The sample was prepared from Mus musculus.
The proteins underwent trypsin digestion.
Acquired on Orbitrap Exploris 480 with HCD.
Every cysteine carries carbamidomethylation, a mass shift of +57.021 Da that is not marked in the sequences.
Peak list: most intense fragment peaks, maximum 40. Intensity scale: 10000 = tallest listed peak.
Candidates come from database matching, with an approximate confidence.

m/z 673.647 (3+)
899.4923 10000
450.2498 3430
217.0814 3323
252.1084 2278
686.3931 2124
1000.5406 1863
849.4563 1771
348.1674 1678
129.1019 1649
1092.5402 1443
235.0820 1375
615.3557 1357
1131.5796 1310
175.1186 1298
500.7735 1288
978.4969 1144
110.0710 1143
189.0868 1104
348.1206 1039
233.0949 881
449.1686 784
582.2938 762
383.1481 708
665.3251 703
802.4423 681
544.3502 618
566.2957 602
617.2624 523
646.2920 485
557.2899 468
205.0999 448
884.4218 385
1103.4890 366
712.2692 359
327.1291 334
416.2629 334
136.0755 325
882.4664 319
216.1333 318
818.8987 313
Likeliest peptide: NHMAEESKNEYAAQLQR (prob. 99%)
Calculated mass: 2017.9276 Da
Share of listed intensity explained: 32%
Bond coverage: 10 of 16
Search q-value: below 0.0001
Species: Mus musculus
Neutral mass: 2017.919 Da
Residues whose order the peaks leave open: N1-H2, A4-E6, S7-K8, A13-Q14, L15-Q16
Peak annotations: b2 at 252.1084, y6 at 686.3931, y7 at 849.4563, y9 at 1092.5402, b2-17 at 235.0820, y5 at 615.3557, y1 at 175.1186, y8 at 978.4969, imm H at 110.0710, b3 at 383.1481, y15^2 at 884.4218, b6 at 712.2692, y3 at 416.2629, imm Y at 136.0755, y14^2 at 818.8987
Looks chimeric with: SEMTPEELQKR/2 at m/z 674.33, with b2 at 217.0814, b3 at 348.1206, b4 at 449.1686, y6 at 802.4423, y7 at 899.4923, y8 at 1000.5406, y9 at 1131.5796